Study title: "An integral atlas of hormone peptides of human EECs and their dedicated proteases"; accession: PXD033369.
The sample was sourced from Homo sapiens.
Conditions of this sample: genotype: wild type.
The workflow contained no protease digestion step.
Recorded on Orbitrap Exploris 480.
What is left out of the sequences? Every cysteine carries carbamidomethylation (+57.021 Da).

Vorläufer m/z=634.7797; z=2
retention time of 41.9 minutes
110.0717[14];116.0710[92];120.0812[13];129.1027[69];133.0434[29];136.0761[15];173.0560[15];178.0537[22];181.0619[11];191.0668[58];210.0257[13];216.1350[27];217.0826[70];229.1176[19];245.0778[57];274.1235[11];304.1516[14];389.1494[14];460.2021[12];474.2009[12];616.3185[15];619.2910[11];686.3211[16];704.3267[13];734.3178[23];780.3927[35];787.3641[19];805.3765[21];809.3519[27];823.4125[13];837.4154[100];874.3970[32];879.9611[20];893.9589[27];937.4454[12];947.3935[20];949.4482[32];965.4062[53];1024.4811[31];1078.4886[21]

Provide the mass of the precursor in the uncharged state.
It comes to 1267.545 Da, via (m/z − 1.00728) × 2.

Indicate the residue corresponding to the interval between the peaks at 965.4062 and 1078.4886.
Taking the difference yields 113.0824, in agreement with leucine or isoleucine (L/I), residue mass 113.0841.

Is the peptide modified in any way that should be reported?
None.

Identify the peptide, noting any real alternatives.
DESKPFTCLDG
Reliability: 99%

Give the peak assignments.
[(191.0668, "y2 +DG"), (304.1516, "y3 +L"), (809.3519, "y7"), (937.4454, "y8 +K"), (1024.4811, "y9 +S"), (245.0778, "b2 +DE"), (460.2021, "b4 +SK"), (704.3267, "b6 +PF"), (805.3765, "b7 +T"), (965.4062, "b8 +C"), (1078.4886, "b9 +L"), (173.0560, "y2-H2O"), (686.3211, "b6-H2O"), (787.3641, "b7-H2O"), (947.3935, "b8-H2O"), (474.2009, "b8-H2O^2"), (217.0826, "a2"), (216.1350, "internal SK"), (229.1176, "internal LD"), (274.1235, "internal CL"), (389.1494, "internal CLD"), (619.2910, "internal PFTCL"), (734.3178, "internal PFTCLD"), (120.0812, "Imm-F"), (133.0434, "Imm-C(cam)")]